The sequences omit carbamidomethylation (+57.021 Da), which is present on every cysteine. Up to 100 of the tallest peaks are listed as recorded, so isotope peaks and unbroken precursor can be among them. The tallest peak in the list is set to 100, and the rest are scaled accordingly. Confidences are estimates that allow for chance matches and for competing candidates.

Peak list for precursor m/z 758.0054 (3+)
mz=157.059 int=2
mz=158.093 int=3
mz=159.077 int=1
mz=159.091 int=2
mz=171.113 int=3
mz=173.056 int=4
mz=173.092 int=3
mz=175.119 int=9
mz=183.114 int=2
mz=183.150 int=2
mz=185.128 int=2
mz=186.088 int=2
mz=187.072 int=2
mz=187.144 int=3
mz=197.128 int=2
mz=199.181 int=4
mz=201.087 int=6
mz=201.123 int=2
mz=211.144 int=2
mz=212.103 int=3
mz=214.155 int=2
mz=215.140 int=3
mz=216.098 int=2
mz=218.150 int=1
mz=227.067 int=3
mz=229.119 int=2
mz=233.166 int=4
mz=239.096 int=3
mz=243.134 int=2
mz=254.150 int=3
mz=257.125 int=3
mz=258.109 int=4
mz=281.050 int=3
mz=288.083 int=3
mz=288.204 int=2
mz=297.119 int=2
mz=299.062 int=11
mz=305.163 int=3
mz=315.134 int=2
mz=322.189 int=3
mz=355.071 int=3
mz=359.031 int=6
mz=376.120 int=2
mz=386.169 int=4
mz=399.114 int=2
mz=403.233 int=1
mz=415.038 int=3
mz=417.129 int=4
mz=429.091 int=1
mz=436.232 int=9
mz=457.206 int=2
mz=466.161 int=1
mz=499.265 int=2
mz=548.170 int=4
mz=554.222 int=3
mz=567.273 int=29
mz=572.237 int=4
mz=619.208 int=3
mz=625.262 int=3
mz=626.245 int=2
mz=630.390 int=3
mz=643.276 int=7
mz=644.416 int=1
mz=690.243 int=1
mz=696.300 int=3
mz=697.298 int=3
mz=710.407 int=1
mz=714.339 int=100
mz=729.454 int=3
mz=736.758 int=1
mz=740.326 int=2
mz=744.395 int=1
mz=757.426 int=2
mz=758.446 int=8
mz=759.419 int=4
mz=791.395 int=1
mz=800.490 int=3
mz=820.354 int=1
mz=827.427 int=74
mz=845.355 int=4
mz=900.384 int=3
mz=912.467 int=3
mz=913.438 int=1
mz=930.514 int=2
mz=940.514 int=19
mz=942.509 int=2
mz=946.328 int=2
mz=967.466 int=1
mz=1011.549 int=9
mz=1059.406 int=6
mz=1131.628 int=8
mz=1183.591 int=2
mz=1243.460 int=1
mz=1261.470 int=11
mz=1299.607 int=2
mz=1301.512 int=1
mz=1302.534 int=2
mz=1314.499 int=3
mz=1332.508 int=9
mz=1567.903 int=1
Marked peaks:
* 175.119 = y1 +R
* 322.189 = y2 +F
* 436.232 = y3 +N
* 567.273 = y4 +M
* 714.339 = y5 +F
* 827.427 = y6 +I
* 940.514 = y7 +L
* 1011.549 = y8 +A
* 1183.591 = y10 +GD
* 201.087 = b2 +AE
* 258.109 = b3 +G
* 386.169 = b4 +Q
* 457.206 = b5 +A
* 572.237 = b6 +D
* 643.276 = b7 +A
* 845.355 = b9 +AM
* 1261.470 = b13
* 1332.508 = b14 +A
* 158.093 = y1-NH3
* 305.163 = y2-NH3
* 554.222 = b6-H2O
* 625.262 = b7-H2O
* 626.245 = b7-NH3
* 696.300 = b8-H2O
* 1243.460 = b13-H2O
* 1314.499 = b14-H2O
* 173.092 = a2
* 159.077 = int. EG-CO
* 173.056 = int. DG
* 185.128 = int. AL
* 186.088 = int. GQ
* 187.072 = int. EG
* 257.125 = int. GQA
* 288.083 = int. DGD
* 297.119 = int. EGQ-H2O
* 315.134 = int. EGQ
* 376.120 = int. MED
* 417.129 = int. EDGD
Top candidate: AEGQADAAMEDGDALIFMNFR
Probability correct: 99%
Error: +0.3 ppm
Explained intensity: 68%
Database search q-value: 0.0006

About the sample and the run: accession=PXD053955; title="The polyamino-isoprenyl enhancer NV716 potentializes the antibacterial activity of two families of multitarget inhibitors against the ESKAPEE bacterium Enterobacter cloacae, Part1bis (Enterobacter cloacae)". The origin of the sample is Enterobacter cloacae. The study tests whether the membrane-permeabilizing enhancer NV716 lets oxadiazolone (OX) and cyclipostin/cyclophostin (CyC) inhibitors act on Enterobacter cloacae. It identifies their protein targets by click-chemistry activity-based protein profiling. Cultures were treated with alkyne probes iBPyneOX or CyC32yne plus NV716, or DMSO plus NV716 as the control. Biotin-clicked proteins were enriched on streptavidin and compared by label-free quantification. Conditions of this sample: strain: ATCC 23355; material: cell lysate; extract: streptavidin enrichment of click-labelled proteins. Digestion protease: trypsin. Tandem mass spectra were obtained on Q Exactive Plus. Multiply charged fragments may be listed at their singly charged m/z, since the data were charge-deconvoluted.